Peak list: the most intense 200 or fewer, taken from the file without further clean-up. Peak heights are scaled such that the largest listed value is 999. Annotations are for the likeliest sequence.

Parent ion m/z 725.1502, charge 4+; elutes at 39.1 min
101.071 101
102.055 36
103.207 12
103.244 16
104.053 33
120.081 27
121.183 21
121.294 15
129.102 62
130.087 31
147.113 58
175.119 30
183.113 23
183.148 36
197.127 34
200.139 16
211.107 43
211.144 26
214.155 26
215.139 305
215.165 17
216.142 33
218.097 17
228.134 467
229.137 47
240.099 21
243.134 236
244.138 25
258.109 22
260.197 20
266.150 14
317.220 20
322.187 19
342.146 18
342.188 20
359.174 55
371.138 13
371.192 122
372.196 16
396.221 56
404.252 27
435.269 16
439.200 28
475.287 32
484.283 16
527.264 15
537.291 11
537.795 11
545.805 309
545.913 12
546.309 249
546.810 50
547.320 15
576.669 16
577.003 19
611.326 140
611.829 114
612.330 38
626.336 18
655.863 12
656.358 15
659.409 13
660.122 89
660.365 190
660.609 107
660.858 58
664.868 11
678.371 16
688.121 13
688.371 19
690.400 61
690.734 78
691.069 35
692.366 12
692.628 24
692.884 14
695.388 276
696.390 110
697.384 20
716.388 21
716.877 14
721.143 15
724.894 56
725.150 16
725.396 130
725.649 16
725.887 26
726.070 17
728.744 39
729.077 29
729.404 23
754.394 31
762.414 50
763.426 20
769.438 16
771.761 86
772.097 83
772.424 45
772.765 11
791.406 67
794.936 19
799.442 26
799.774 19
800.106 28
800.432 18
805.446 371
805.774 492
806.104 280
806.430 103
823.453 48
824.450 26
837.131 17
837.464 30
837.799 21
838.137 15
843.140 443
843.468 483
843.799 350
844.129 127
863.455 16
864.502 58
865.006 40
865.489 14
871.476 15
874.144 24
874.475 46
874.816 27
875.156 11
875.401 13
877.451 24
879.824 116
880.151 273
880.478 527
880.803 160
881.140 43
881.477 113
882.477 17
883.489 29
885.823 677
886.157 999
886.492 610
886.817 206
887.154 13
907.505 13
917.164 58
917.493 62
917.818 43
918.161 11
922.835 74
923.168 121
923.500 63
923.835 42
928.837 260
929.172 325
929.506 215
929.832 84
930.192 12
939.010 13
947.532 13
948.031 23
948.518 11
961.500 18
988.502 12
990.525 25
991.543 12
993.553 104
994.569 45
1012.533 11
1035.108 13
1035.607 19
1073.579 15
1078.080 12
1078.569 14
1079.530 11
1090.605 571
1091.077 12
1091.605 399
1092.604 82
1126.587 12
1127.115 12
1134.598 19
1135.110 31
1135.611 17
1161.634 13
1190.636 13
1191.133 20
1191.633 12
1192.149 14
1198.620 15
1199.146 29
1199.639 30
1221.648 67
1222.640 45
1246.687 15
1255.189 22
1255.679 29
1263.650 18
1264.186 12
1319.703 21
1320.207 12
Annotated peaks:
147.11	y1 +K
260.20	y2 +L
317.22	y3 +G
404.25	y4 +S
475.29	y5 +A
659.41	y7 +IA
762.41	y8 +C
877.45	y9 +D
990.53	y10 +L
864.50	y16++
576.67	y16+++
1035.11	y19++ +LLD
690.40	y19+++
728.74	y20+++ +D
771.76	y21+++ +E
805.45	y22+++ +T
1264.19	y23++ +L
843.14	y23+++
885.82	y24+++ +Q
928.84	y25+++ +E
243.13	b2 +LE
371.19	b3 +Q
484.28	b4 +L
1319.70	b24++
880.15	b24+++
129.10	y1-H2O
130.09	y1-NH3
1199.15	y22-NH3++
1255.19	y23-H2O++
215.14	a2
725.15	precursor++++
197.13	internal-PV
240.10	internal-EQ-H2O
258.11	internal-EQ
101.07	imm Q
102.06	imm E
216.14	a2 isotope
244.14	b2 isotope
372.20	b3 isotope
577.00	y16+++ isotope
690.73	y19+++ isotope
691.07	y19+++ 2nd isotope
729.08	y20+++ isotope
772.10	y21+++ isotope
805.77	y22+++ isotope
806.10	y22+++ 2nd isotope
843.47	y23+++ isotope
843.80	y23+++ 2nd isotope
844.13	y23+++ 3rd isotope
865.01	y16++ isotope
880.48	b24+++ isotope
886.16	y24+++ isotope
886.49	y24+++ 2nd isotope
929.17	y25+++ isotope
929.51	y25+++ 2nd isotope
929.83	y25+++ 3rd isotope
1035.61	y19++ isotope
1199.64	y22-NH3++ isotope
1320.21	b24++ isotope
Interpretation: LEQLTEDLLDRTRKPVLDCIAASGLK (high)
Mods: none
Molecular formula: C125H217N35O41S
Calculated monoisotopic mass: 2896.5692 Da
Mass error: +0.9 ppm
Explained intensity: 55%
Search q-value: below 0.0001
Species: Akkermansia muciniphila
Order not shown by the fragments: L8-D10, R11-V16, I20-A21
Looks chimeric with: LNMPLGQPYLFR [z=2] - y1 175.12, b2 228.13, y2 322.19, b3 359.17, y3 435.27, b6 626.34, y5 695.39, b7 754.39, y6 823.45, y8 993.55, y9 1090.61, y10 1221.65

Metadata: Sample species: Akkermansia muciniphila ATCC BAA-835. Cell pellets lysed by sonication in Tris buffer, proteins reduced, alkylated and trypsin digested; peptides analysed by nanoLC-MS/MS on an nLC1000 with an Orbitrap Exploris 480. Conditions of this sample: strain: MucT (ATCC BAA-835); material: cells; medium: basal medium; treatment: vehicle control; time: 21 h. Cleavage enzyme: trypsin. Acquisition details: instrument Orbitrap Exploris 480, fragmentation HCD.